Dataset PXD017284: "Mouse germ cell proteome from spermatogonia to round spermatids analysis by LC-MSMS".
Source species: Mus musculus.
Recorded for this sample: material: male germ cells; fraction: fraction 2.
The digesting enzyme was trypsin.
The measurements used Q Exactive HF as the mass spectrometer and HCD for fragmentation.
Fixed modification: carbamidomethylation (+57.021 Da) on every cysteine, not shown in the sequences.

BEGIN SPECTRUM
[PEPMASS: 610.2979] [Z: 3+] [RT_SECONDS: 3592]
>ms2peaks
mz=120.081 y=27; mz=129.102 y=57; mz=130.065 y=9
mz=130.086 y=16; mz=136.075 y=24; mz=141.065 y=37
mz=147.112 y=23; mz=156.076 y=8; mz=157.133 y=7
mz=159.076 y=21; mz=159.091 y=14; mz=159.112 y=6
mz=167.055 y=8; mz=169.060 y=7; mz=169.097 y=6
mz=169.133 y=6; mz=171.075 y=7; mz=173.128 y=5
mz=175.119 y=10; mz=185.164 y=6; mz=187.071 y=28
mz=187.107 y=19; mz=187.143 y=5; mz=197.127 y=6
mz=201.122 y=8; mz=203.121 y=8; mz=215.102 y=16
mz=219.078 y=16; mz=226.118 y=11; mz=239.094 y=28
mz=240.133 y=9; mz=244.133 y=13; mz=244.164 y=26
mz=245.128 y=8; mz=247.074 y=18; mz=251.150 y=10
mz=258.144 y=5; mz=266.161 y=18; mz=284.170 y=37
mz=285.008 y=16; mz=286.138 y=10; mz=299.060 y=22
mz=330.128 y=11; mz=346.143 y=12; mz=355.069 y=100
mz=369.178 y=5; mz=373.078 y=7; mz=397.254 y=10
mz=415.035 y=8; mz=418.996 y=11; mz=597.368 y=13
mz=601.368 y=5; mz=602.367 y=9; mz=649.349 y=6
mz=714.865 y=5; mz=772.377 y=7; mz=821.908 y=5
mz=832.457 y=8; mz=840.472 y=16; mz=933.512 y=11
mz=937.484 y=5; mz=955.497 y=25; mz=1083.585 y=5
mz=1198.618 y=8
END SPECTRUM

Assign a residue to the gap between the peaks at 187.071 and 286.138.
Spacing 99.067 -> valine (V), residue mass 99.068.

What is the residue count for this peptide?
16 residues in total.

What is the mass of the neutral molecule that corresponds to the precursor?
(m/z − 1.00728) × 3 = 1827.872 Da.

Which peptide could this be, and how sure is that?
ADVDMVDKN[Deamidated]GWSLLHK (prob. 0.99)

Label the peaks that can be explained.
y1 = 147.112, y2 = 284.170, y3 = 397.254, y5 = 597.368, y7 = 840.472, y8 = 955.497, y9 = 1083.585, y10 = 1198.618, y11++ = 649.349, y12++ = 714.865, y13++ = 772.377, y14++ = 821.908, b2 = 187.071, b3 = 286.138, y1-H2O = 129.102, y1-NH3 = 130.086, y2-H2O = 266.161, y8-H2O = 937.484, b2-H2O = 169.060, a2 = 159.076, a3 = 258.144, DVD internal = 330.128, VDM internal = 346.143, imm. W = 159.091

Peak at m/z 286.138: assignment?
That's b3 at m/z 286.138, in other words the first 3 residues (ADV), charge 1+.

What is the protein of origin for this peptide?
Rabankyrin-5 (Ankfy1, Q810B6), residues 280 to 295.

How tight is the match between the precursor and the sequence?
Expected m/z 610.3015; deviation -5.8 ppm.

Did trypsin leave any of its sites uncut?
Missed cleavages: 1; C-terminal to K8.